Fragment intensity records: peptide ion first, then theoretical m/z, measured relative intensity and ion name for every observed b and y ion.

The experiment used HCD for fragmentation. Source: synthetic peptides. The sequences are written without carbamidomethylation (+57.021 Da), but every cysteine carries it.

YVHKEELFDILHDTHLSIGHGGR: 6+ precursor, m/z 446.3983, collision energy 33
  Masse 175.119 Int. 22.6 = y1
  Masse 213.614 Int. 41.6 = y4^2+
  Masse 232.140 Int. 7.9 = y2
  Masse 242.125 Int. 34.2 = y5^2+
  Masse 263.139 Int. 9.0 = b2
  Masse 289.162 Int. 75.5 = y3
  Masse 298.667 Int. 24.8 = y6^2+
  Masse 311.839 Int. 17.2 = y9^3+
  Masse 342.183 Int. 34.1 = y7^2+
  Masse 345.521 Int. 13.9 = y10^3+
  Masse 383.863 Int. 8.5 = y11^3+
  Masse 393.693 Int. 9.1 = b6^2+
  Masse 398.725 Int. 28.5 = y8^2+
  Masse 400.198 Int. 15.0 = b3
  Masse 426.221 Int. 29.2 = y4
  Masse 429.550 Int. 60.0 = y12^3+
  Masse 467.244 Int. 43.2 = y13^3+
  Masse 483.242 Int. 100.0 = y5
  Masse 517.778 Int. 12.3 = y10^2+
  Masse 528.293 Int. 7.8 = b4
  Masse 575.292 Int. 18.2 = y11^2+
  Masse 581.282 Int. 23.0 = b9^2+
  Masse 592.304 Int. 9.8 = y16^3+
  Masse 596.326 Int. 39.1 = y6
  Masse 643.821 Int. 25.8 = y12^2+
  Masse 683.358 Int. 92.4 = y7
  Masse 693.350 Int. 8.2 = b17^3+
  Masse 700.363 Int. 8.9 = y13^2+
  Masse 756.905 Int. 8.9 = y14^2+
  Masse 786.378 Int. 7.9 = b6
  Masse 796.442 Int. 21.8 = y8
  Masse 933.501 Int. 7.5 = y9

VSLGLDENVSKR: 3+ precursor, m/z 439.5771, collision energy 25
  Masse 175.119 Int. 3.6 = y1
  Masse 187.108 Int. 18.5 = b2
  Masse 195.627 Int. 0.3 = y3^2+
  Masse 245.161 Int. 0.2 = y4^2+
  Masse 300.192 Int. 0.4 = b3
  Masse 302.182 Int. 0.9 = y5^2+
  Masse 303.214 Int. 1.1 = y2
  Masse 357.213 Int. 0.8 = b4
  Masse 366.704 Int. 4.3 = y6^2+
  Masse 390.246 Int. 7.6 = y3
  Masse 424.217 Int. 11.6 = y7^2+
  Masse 470.297 Int. 0.2 = b5
  Masse 480.759 Int. 14.4 = y8^2+
  Masse 489.314 Int. 3.0 = y4
  Masse 509.270 Int. 96.1 = y9^2+
  Masse 565.812 Int. 91.5 = y10^2+
  Masse 571.806 Int. 0.2 = b11^2+
  Masse 585.324 Int. 0.3 = b6
  Masse 603.357 Int. 6.8 = y5
  Masse 609.328 Int. 100.0 = y11^2+
  Masse 732.400 Int. 7.2 = y6
  Masse 828.410 Int. 0.7 = b8
  Masse 847.427 Int. 16.7 = y7
  Masse 960.511 Int. 1.7 = y8
  Masse 1017.532 Int. 9.9 = y9

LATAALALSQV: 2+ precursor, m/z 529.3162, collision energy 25
  Masse 118.086 Int. 59.3 = y1
  Masse 185.128 Int. 69.4 = b2
  Masse 246.145 Int. 69.6 = y2
  Masse 286.176 Int. 18.0 = b3
  Masse 333.177 Int. 67.2 = y3
  Masse 357.213 Int. 14.4 = b4
  Masse 428.250 Int. 55.6 = b5
  Masse 446.261 Int. 40.2 = y4
  Masse 517.298 Int. 66.7 = y5
  Masse 541.334 Int. 73.6 = b6
  Masse 612.372 Int. 100.0 = b7
  Masse 630.382 Int. 17.6 = y6
  Masse 725.456 Int. 35.9 = b8

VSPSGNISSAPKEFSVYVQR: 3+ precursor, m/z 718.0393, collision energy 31
  Masse 175.119 Int. 12.9 = y1
  Masse 187.108 Int. 35.1 = b2
  Masse 402.246 Int. 4.6 = y3
  Masse 565.309 Int. 20.2 = y4
  Masse 626.838 Int. 42.2 = y10^2+
  Masse 662.356 Int. 5.8 = y11^2+
  Masse 664.378 Int. 7.7 = y5
  Masse 705.872 Int. 5.6 = y12^2+
  Masse 749.388 Int. 46.3 = y13^2+
  Masse 751.410 Int. 27.4 = y6
  Masse 805.930 Int. 24.9 = y14^2+
  Masse 862.952 Int. 7.5 = y15^2+
  Masse 891.463 Int. 60.1 = y16^2+
  Masse 898.478 Int. 28.4 = y7
  Masse 934.979 Int. 90.0 = y17^2+
  Masse 983.505 Int. 100.0 = y18^2+
  Masse 1027.021 Int. 18.6 = y19^2+
  Masse 1027.521 Int. 46.0 = y8
  Masse 1155.616 Int. 5.9 = y9
  Masse 1252.668 Int. 43.4 = y10
  Masse 1497.770 Int. 5.5 = y13

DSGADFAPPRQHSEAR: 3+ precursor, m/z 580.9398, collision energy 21
  Masse 203.066 Int. 14.9 = b2
  Masse 260.088 Int. 12.8 = b3
  Masse 331.125 Int. 20.2 = b4
  Masse 446.152 Int. 18.6 = b5
  Masse 539.281 Int. 100.0 = y9^2+
  Masse 574.800 Int. 47.9 = y10^2+
  Masse 593.220 Int. 10.5 = b6
  Masse 648.334 Int. 43.3 = y11^2+
  Masse 664.257 Int. 22.9 = b7
  Masse 705.847 Int. 91.8 = y12^2+
  Masse 741.366 Int. 19.3 = y13^2+
  Masse 769.877 Int. 62.6 = y14^2+

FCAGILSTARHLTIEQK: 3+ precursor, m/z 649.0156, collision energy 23
  Masse 147.113 Int. 5.7 = y1
  Masse 275.171 Int. 3.2 = y2
  Masse 308.106 Int. 30.8 = b2
  Masse 379.143 Int. 6.8 = b3
  Masse 436.165 Int. 1.1 = b4
  Masse 548.317 Int. 1.1 = y9^2+
  Masse 549.249 Int. 3.6 = b5
  Masse 618.346 Int. 1.3 = y5
  Masse 642.357 Int. 11.8 = y11^2+
  Masse 662.333 Int. 1.3 = b6
  Masse 664.351 Int. 3.6 = b12^2+
  Masse 698.899 Int. 24.4 = y12^2+
  Masse 714.874 Int. 1.3 = b13^2+
  Masse 755.441 Int. 4.8 = y13^2+
  Masse 783.952 Int. 40.2 = y14^2+
  Masse 819.470 Int. 100.0 = y15^2+
  Masse 835.938 Int. 5.6 = b15^2+
  Masse 899.486 Int. 12.7 = y16^2+
  Masse 899.967 Int. 15.6 = b16^2+

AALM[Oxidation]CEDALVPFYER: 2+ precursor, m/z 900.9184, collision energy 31
  Masse 143.081 Int. 1.3 = b2
  Masse 175.119 Int. 6.6 = y1
  Masse 256.166 Int. 11.9 = b3
  Masse 304.162 Int. 2.9 = y2
  Masse 403.201 Int. 7.3 = b4
  Masse 467.225 Int. 3.0 = y3
  Masse 614.293 Int. 3.3 = y4
  Masse 692.274 Int. 1.1 = b6
  Masse 711.346 Int. 100.0 = y5
  Masse 807.301 Int. 4.6 = b7
  Masse 810.414 Int. 20.0 = y6
  Masse 878.338 Int. 5.7 = b8
  Masse 923.499 Int. 13.5 = y7
  Masse 994.536 Int. 15.8 = y8
  Masse 1109.563 Int. 15.9 = y9
  Masse 1238.605 Int. 9.4 = y10
  Masse 1398.636 Int. 21.1 = y11
  Masse 1545.671 Int. 1.5 = y12

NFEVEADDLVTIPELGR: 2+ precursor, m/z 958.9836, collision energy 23
  Masse 232.140 Int. 4.3 = y2
  Masse 262.119 Int. 9.3 = b2
  Masse 345.224 Int. 2.5 = y3
  Masse 391.161 Int. 15.2 = b3
  Masse 490.230 Int. 8.9 = b4
  Masse 571.320 Int. 100.0 = y5
  Masse 619.272 Int. 6.3 = b5
  Masse 684.404 Int. 10.0 = y6
  Masse 690.309 Int. 3.5 = b6
  Masse 785.452 Int. 32.8 = y7
  Masse 805.336 Int. 2.5 = b7
  Masse 884.520 Int. 15.1 = y8
  Masse 920.363 Int. 3.9 = b8
  Masse 997.604 Int. 4.4 = y9
  Masse 1033.447 Int. 12.3 = b9
  Masse 1112.631 Int. 4.0 = y10
  Masse 1132.516 Int. 14.3 = b10
  Masse 1227.658 Int. 14.6 = y11
  Masse 1233.563 Int. 4.9 = b11
  Masse 1298.695 Int. 13.2 = y12
  Masse 1346.647 Int. 4.1 = b12
  Masse 1427.738 Int. 16.3 = y13
  Masse 1526.806 Int. 7.1 = y14
  Masse 1655.849 Int. 2.8 = y15

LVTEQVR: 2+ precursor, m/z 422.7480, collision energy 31
  Masse 175.119 Int. 6.6 = y1
  Masse 213.160 Int. 12.4 = b2
  Masse 266.148 Int. 0.3 = y4^2+
  Masse 274.187 Int. 1.7 = y2
  Masse 314.207 Int. 0.8 = b3
  Masse 316.672 Int. 1.6 = y5^2+
  Masse 366.206 Int. 0.4 = y6^2+
  Masse 402.246 Int. 8.1 = y3
  Masse 531.289 Int. 8.4 = y4
  Masse 632.336 Int. 100.0 = y5
  Masse 731.405 Int. 12.3 = y6

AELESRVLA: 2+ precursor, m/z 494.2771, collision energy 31
  Masse 201.087 Int. 58.2 = b2
  Masse 203.139 Int. 5.3 = y2
  Masse 314.171 Int. 5.1 = b3
  Masse 343.677 Int. 5.9 = b6^2+
  Masse 393.211 Int. 1.2 = b7^2+
  Masse 394.237 Int. 2.5 = y7^2+
  Masse 443.214 Int. 0.7 = b4
  Masse 458.309 Int. 3.5 = y4
  Masse 545.341 Int. 53.2 = y5
  Masse 674.383 Int. 67.9 = y6
  Masse 686.347 Int. 13.7 = b6
  Masse 785.415 Int. 16.0 = b7
  Masse 787.467 Int. 100.0 = y7
  Masse 898.499 Int. 6.7 = b8
  Masse 916.510 Int. 4.3 = y8

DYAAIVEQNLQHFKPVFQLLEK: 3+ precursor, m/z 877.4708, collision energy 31
  Masse 147.113 Int. 4.6 = y1
  Masse 276.155 Int. 4.1 = y2
  Masse 279.098 Int. 67.3 = b2
  Masse 350.135 Int. 100.0 = b3
  Masse 389.239 Int. 8.9 = y3
  Masse 421.172 Int. 64.6 = b4
  Masse 487.289 Int. 1.3 = y8^2+
  Masse 502.324 Int. 8.8 = y4
  Masse 534.256 Int. 15.5 = b5
  Masse 551.337 Int. 1.9 = y9^2+
  Masse 630.382 Int. 3.3 = y5
  Masse 633.324 Int. 2.6 = b6
  Masse 693.401 Int. 3.9 = y11^2+
  Masse 757.430 Int. 2.9 = y12^2+
  Masse 762.367 Int. 1.1 = b7
  Masse 777.451 Int. 7.2 = y6
  Masse 813.972 Int. 2.6 = y13^2+
  Masse 870.993 Int. 8.0 = y14^2+
  Masse 877.947 Int. 2.6 = b15^2+
  Masse 890.425 Int. 1.0 = b8
  Masse 935.023 Int. 12.0 = y15^2+
  Masse 973.572 Int. 30.8 = y8
  Masse 999.544 Int. 32.9 = y16^2+
  Masse 1049.078 Int. 67.7 = y17^2+
  Masse 1101.667 Int. 8.7 = y9
  Masse 1105.620 Int. 30.8 = y18^2+
  Masse 1141.139 Int. 18.0 = y19^2+
  Masse 1176.657 Int. 8.8 = y20^2+
  Masse 1178.128 Int. 1.4 = b20^2+
  Masse 1248.735 Int. 8.7 = y10
  Masse 1385.794 Int. 9.7 = y11
  Masse 1513.853 Int. 2.5 = y12
  Masse 1626.937 Int. 0.9 = y13

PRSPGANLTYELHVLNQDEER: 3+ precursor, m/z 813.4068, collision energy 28
  Masse 175.119 Int. 11.2 = y1
  Masse 254.161 Int. 9.2 = b2
  Masse 304.162 Int. 19.0 = y2
  Masse 340.677 Int. 1.4 = b7^2+
  Masse 341.193 Int. 5.9 = b3
  Masse 397.219 Int. 2.4 = b8^2+
  Masse 433.204 Int. 17.4 = y3
  Masse 447.743 Int. 6.0 = b9^2+
  Masse 529.275 Int. 2.6 = b10^2+
  Masse 548.231 Int. 4.7 = y4
  Masse 566.305 Int. 2.3 = b6
  Masse 570.276 Int. 47.0 = y9^2+
  Masse 593.796 Int. 34.5 = b11^2+
  Masse 626.818 Int. 23.6 = y10^2+
  Masse 650.338 Int. 15.3 = b12^2+
  Masse 676.290 Int. 8.8 = y5
  Masse 680.347 Int. 6.3 = b7
  Masse 691.339 Int. 4.9 = y11^2+
  Masse 718.868 Int. 100.0 = b13^2+
  Masse 768.402 Int. 73.7 = b14^2+
  Masse 772.871 Int. 7.4 = y12^2+
  Masse 790.333 Int. 41.7 = y6
  Masse 793.432 Int. 8.8 = b8
  Masse 823.394 Int. 2.5 = y13^2+
  Masse 824.944 Int. 28.9 = b15^2+
  Masse 881.965 Int. 8.1 = b16^2+
  Masse 894.479 Int. 9.6 = b9
  Masse 903.417 Int. 95.4 = y7
  Masse 945.995 Int. 1.9 = b17^2+
  Masse 1002.485 Int. 64.5 = y8
  Masse 1003.508 Int. 35.6 = b18^2+
  Masse 1049.514 Int. 5.3 = y18^2+
  Masse 1057.542 Int. 4.9 = b10
  Masse 1068.029 Int. 12.6 = b19^2+
  Masse 1093.030 Int. 6.4 = y19^2+
  Masse 1132.551 Int. 6.7 = b20^2+
  Masse 1139.544 Int. 36.1 = y9
  Masse 1186.585 Int. 29.2 = b11
  Masse 1252.628 Int. 8.0 = y10
  Masse 1299.669 Int. 33.5 = b12
  Masse 1381.671 Int. 4.1 = y11

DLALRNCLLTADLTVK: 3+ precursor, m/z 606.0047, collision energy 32
  Masse 147.113 Int. 46.0 = y1
  Masse 229.118 Int. 41.7 = b2
  Masse 300.155 Int. 25.7 = b3
  Masse 422.211 Int. 13.0 = b7^2+
  Masse 460.313 Int. 18.4 = y4
  Masse 575.340 Int. 16.9 = y5
  Masse 646.377 Int. 24.6 = y6
  Masse 702.387 Int. 24.8 = y12^2+
  Masse 747.425 Int. 77.2 = y7
  Masse 758.929 Int. 45.0 = y13^2+
  Masse 794.448 Int. 100.0 = y14^2+
  Masse 843.414 Int. 34.8 = b7
  Masse 860.509 Int. 50.5 = y8
  Masse 956.498 Int. 21.0 = b8

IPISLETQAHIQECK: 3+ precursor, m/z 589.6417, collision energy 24
  Masse 147.113 Int. 2.9 = y1
  Masse 211.144 Int. 24.8 = b2
  Masse 307.143 Int. 9.0 = y2
  Masse 324.228 Int. 6.3 = b3
  Masse 407.697 Int. 3.2 = y6^2+
  Masse 411.260 Int. 2.9 = b4
  Masse 436.186 Int. 1.6 = y3
  Masse 443.216 Int. 1.5 = y7^2+
  Masse 524.344 Int. 0.9 = b5
  Masse 545.798 Int. 5.5 = b10^2+
  Masse 557.769 Int. 6.3 = y9^2+
  Masse 564.245 Int. 4.4 = y4
  Masse 602.340 Int. 1.9 = b11^2+
  Masse 622.290 Int. 11.0 = y10^2+
  Masse 653.387 Int. 1.1 = b6
  Masse 666.370 Int. 0.9 = b12^2+
  Masse 677.329 Int. 4.3 = y5
  Masse 678.832 Int. 16.5 = y11^2+
  Masse 722.348 Int. 100.0 = y12^2+
  Masse 730.891 Int. 7.4 = b13^2+
  Masse 778.891 Int. 65.5 = y13^2+
  Masse 810.906 Int. 0.9 = b14^2+
  Masse 814.388 Int. 3.5 = y6
  Masse 827.417 Int. 50.8 = y14^2+
  Masse 882.493 Int. 1.1 = b8
  Masse 885.425 Int. 3.1 = y7
  Masse 1013.483 Int. 1.1 = y8
  Masse 1090.589 Int. 0.6 = b10
  Masse 1114.531 Int. 2.0 = y9
  Masse 1243.574 Int. 1.1 = y10